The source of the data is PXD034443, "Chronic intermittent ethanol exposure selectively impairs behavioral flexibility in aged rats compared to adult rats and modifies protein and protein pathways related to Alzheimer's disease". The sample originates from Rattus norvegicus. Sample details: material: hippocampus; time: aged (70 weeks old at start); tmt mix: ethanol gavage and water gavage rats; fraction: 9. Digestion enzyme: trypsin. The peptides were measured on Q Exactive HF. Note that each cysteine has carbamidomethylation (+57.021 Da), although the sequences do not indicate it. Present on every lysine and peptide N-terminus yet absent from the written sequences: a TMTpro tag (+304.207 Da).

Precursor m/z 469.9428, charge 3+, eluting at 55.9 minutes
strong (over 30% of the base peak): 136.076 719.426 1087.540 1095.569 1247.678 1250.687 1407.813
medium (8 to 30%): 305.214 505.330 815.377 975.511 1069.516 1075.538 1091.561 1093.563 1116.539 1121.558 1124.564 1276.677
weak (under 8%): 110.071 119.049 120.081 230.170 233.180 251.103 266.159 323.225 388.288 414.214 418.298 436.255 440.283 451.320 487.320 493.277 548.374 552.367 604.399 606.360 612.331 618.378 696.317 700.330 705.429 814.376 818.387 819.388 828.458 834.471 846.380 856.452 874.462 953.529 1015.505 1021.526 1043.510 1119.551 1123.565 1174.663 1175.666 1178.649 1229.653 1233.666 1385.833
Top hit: MGLVETK with a sodium ion in place of a proton (+21.982 Da); the site is not settled
Probability correct: 0.40
Could also be: none of these 0.60
Fragment annotation: 451.320: y1; 552.367: y2; 436.255: b1; 493.277: b2; 606.360: b3; 705.429: b4; 856.452: b5; 828.458: a5; 1407.813: p; 305.214: intact tag